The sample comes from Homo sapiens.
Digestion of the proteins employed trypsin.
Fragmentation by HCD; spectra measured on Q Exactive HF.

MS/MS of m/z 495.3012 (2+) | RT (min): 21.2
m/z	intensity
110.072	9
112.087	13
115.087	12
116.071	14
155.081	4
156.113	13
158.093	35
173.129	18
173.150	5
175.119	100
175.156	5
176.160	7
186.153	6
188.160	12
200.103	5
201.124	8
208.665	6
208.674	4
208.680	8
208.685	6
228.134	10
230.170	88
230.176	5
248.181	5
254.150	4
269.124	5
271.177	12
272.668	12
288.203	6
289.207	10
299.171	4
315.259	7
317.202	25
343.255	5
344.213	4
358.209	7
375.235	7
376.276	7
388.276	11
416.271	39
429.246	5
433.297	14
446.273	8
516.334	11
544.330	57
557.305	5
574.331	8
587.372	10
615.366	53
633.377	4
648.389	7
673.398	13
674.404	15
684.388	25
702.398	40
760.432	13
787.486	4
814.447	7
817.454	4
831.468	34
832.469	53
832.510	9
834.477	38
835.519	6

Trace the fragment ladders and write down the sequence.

The precursor is at m/z 495.3012, its charge is 2+, and its neutral mass is 988.588 Da.

y series, reading in from the C-terminus, initial value water plus a proton (19.018):
y1 175.119: +156.101 = R
y2 288.203: +113.084 = L/I
y3 375.235: +87.032 = S
y4 446.273: +71.038 = A
y5 574.331: +128.058 = Q
y6 673.398: +99.067 = V
From the final y ion to the whole peptide (MH+): 316.20 = S with the terminal +229.16

b series read N-terminus first; origin at a proton (1.007):
b1 317.202: +316.195 = S with the terminal +229.16
b2 416.271: +99.069 = V
b3 544.330: +128.059 = Q
b4 615.366: +71.036 = A
b5 702.398: +87.032 = S
The last b ion falls 269.19 short of MH+ minus water, which corresponds to a gap that could be L/I + R

The matched peptide reads [TMT6plex]-SVQASLR and has a calculated mass of 988.587 Da. The mass differences alone cannot distinguish L from I.

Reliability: confident
Ion assignments: 175.119 [y1], 288.203 [y2], 375.235 [y3], 446.273 [y4], 574.331 [y5], 673.398 [y6], 317.202 [b1], 416.271 [b2], 544.330 [b3], 615.366 [b4], 702.398 [b5], 158.093 [y1-NH3], 271.177 [y2-NH3], 358.209 [y3-NH3], 429.246 [y4-NH3], 557.305 [y5-NH3], 684.388 [b5-H2O], 289.207 [a1], 388.276 [a2], 516.334 [a3], 587.372 [a4], 674.404 [a5], 173.129 [int SL-CO], 200.103 [int QA], 201.124 [int SL], 228.134 [int VQ], 299.171 [int VQA], 112.087 [imm. R-NH3], 230.170 [cleaved tag]